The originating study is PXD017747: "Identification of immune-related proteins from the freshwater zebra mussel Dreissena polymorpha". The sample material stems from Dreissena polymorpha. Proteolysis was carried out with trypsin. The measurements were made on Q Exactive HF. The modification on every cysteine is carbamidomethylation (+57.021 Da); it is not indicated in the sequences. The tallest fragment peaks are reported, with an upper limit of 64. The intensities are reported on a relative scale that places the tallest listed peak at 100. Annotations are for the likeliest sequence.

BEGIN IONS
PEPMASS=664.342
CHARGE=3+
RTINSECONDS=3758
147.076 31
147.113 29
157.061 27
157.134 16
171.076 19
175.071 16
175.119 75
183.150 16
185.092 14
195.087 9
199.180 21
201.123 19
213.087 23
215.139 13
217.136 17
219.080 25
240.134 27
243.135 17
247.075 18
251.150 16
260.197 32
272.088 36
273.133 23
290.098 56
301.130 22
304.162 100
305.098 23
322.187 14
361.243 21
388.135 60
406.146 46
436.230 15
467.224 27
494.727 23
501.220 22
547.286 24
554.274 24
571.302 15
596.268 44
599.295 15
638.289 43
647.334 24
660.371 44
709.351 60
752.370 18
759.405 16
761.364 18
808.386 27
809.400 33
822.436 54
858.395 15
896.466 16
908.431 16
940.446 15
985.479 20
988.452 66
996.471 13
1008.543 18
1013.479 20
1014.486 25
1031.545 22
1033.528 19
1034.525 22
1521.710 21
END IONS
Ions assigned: 322.187 b3; 988.452 b9; 494.727 b9 2+; 157.134 a2
Shortlist:
#1 AIHHLDADDIEALEKIST - toss-up, 60%
Observed mass: 1990.004 Da